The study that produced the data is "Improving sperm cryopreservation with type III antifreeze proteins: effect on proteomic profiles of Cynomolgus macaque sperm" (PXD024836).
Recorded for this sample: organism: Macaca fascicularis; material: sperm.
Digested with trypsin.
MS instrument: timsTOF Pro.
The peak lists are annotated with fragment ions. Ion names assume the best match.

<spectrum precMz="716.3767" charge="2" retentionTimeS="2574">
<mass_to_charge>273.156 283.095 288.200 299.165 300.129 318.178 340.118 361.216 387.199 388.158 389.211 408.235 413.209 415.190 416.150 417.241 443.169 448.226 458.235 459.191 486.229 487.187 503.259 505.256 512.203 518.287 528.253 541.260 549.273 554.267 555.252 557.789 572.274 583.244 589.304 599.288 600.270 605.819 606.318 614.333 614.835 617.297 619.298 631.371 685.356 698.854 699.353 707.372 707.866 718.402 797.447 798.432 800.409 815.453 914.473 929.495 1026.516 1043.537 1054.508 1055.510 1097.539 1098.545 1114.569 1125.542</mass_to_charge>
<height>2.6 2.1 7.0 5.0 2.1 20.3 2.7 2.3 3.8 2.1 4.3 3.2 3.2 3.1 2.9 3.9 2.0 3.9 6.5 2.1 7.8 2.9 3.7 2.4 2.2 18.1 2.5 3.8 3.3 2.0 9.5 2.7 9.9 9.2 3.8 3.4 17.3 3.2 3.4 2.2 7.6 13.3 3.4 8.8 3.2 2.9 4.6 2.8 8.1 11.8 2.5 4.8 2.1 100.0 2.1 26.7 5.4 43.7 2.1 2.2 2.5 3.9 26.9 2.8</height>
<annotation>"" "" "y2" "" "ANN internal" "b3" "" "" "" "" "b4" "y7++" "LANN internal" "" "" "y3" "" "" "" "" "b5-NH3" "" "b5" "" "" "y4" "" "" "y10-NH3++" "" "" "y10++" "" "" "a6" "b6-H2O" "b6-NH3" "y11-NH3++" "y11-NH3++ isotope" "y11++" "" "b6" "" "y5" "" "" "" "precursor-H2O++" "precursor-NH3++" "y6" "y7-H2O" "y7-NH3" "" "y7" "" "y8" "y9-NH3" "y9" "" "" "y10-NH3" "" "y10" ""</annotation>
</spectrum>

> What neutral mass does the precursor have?
A neutral mass of 1430.739 Da follows from (m/z − 1.00728) × 2.

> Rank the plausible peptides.
GFLANNPSLTEIR
Certainty: 99%
Runners-up: none